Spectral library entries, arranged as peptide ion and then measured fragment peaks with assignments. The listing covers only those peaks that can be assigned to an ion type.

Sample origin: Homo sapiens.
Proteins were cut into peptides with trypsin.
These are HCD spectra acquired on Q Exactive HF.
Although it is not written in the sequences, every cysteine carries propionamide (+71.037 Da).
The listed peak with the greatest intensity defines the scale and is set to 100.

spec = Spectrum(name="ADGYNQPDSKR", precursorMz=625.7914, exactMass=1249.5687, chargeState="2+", m_z=[101.071, 136.076, 175.119, 244.094, 390.245, 532.760, 602.326, 730.387, 827.396, 844.426, 1064.526], int=[21, 32, 43, 15, 19, 27, 100, 23, 13, 42, 22], annotation=["Imm-Q", "Imm-Y", "y1", "b3", "y3", "y9 2+", "y5", "y6", "y7-NH3", "y7", "y9"])
ID confidence: confident

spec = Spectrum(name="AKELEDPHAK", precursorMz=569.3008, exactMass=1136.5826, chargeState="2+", m_z=[84.045, 84.081, 86.097, 102.055, 110.072, 129.102, 130.086, 147.113, 183.113, 200.140, 218.150, 311.173, 329.183, 355.209, 452.263, 460.721, 496.238, 533.777, 560.787, 686.338, 696.330, 809.416, 920.451, 938.461], int=[9, 34, 8, 4, 21, 100, 9, 20, 6, 18, 8, 5, 8, 6, 50, 5, 6, 5, 17, 9, 7, 13, 8, 24], annotation=["Imm-E-H2O", "Imm-K-NH3", "Imm-L/I", "Imm-E", "Imm-H", "y1-H2O", "y1-NH3", "y1", "b2-NH3", "b2", "y2", "b3-H2O", "b3", "y3", "y4", "b8 2+", "b9 2+", "y9 2+", "precursor-NH3 2+", "b6", "y6", "y7", "b8", "y8"])
ID confidence: confident

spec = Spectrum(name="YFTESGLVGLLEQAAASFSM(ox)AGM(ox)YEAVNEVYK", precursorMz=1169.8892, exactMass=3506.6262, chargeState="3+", m_z=[243.134, 283.144, 310.177, 311.138, 343.162, 371.193, 394.175, 409.244, 412.186, 442.230, 523.214, 538.290, 635.304, 652.331, 751.401, 770.368, 780.356, 798.365, 822.437, 879.424, 897.435, 936.443, 951.478, 954.464, 1049.534, 1067.540, 1114.543, 1180.625, 1254.603, 1261.582, 1309.659, 1318.600, 1325.643, 1326.640, 1389.635, 1472.679, 1508.767, 1536.681, 1559.715, 1623.703, 1706.781, 1770.786, 1793.812, 1999.876], int=[12, 36, 70, 33, 15, 11, 13, 34, 19, 11, 15, 27, 16, 100, 50, 19, 36, 33, 77, 33, 45, 13, 61, 19, 21, 38, 72, 19, 49, 25, 16, 98, 28, 29, 68, 19, 12, 24, 42, 51, 19, 21, 29, 13], annotation=["LE internal", "a2", "y2", "b2", "VNE internal", "LEQ internal", "b3-H2O", "y3", "b3", "LEQA internal", "b4-H2O", "y4", "y5-NH3", "y5", "y6", "a7", "b7-H2O", "b7", "y7", "b8-H2O", "b8", "b9-H2O", "y8", "b9", "b10-H2O", "b10", "y9", "b11", "y11-CH4SO", "y10", "b12", "y11", "y12-CH4SO", "y12-CH4SO 13C", "y12", "y13-CH4SO", "b14", "y13", "y14-CH4SO", "y14", "y15-CH4SO", "y15", "y16-CH4SO", "y18"])
ID confidence: confident